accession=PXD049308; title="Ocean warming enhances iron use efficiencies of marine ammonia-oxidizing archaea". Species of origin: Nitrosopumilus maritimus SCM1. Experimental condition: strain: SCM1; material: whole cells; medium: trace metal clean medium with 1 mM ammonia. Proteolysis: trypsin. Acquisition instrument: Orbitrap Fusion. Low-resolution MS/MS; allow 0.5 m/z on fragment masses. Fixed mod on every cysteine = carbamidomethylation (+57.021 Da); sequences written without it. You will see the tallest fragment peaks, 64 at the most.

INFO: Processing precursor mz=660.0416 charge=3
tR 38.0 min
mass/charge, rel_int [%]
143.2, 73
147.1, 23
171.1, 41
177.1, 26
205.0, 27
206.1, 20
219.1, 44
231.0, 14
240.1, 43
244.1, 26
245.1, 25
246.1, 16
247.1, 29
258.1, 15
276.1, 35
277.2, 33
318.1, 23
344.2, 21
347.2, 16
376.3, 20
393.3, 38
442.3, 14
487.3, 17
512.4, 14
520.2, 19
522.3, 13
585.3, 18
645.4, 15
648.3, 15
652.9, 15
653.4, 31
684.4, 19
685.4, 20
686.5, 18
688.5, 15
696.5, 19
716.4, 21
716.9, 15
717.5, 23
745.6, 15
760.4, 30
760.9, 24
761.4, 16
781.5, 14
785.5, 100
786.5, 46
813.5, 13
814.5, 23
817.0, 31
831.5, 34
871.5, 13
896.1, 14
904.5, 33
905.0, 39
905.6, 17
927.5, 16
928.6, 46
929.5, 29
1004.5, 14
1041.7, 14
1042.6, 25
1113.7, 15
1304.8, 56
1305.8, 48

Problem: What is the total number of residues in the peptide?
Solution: The peptide has 17 residues.

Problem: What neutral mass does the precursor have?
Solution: With 1.00728 as the proton mass, (m/z − 1.00728) × 3 = 1977.103 Da.

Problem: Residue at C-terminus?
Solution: That is lysine (K).

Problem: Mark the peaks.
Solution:
143.2: a2
147.1: y1
171.1: b2
318.1: b3
347.2: y3
393.3: y7^2
442.3: y4-H2O
652.9: y11^2
688.5: y6
716.9: y12^2
781.5: y13^2
785.5: y7
786.5: y7 isotope
904.5: y15^2
1304.8: y11
1305.8: y11 isotope

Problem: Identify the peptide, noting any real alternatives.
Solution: AVFVEKPFFQPEVITVK
Confidence: very strong, 99%
Lower-ranked matches: nothing close

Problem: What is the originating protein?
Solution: LTD domain-containing protein (Nmar_0616, A9A383), residues 197 to 213.

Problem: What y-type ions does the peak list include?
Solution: y1, y3, y6, y7, y11, y12, y13 and y15.

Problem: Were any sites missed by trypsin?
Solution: No missed sites.